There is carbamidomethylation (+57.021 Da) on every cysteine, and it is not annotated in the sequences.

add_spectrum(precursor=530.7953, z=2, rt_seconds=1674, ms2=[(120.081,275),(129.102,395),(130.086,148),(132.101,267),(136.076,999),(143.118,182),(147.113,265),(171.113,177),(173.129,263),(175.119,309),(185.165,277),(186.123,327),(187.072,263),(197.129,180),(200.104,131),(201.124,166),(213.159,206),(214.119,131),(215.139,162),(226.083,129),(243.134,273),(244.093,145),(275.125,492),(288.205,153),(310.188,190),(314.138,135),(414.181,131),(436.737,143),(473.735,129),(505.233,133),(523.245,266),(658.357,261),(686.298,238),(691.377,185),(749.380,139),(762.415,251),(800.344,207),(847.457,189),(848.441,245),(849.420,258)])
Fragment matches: 147.113 (y1), 691.377 (y7), 762.415 (y8), 171.113 (b2), 129.102 (y1-H2O), 130.086 (y1-NH3), 436.737 (y9-H2O 2+), 143.118 (a2)
Best match: VAQAAAAMLSK, probable, 90%
PTMs: none
Monoisotopic mass: 1059.5747 Da
Mass error: +1.3 ppm
Share of listed intensity explained: 19%
Bonds covered: 4 of 10
Measured neutral mass: 1059.576 Da
Order not shown by the fragments: V1-A2, A5-S10

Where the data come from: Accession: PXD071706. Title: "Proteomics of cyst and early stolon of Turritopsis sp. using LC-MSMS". The sample: organism: Turritopsis sp; material: early stolon; treatment: mechanical injury. Proteins were subjected to digestion with trypsin. MS/MS on LTQ Orbitrap, fragmentation by HCD.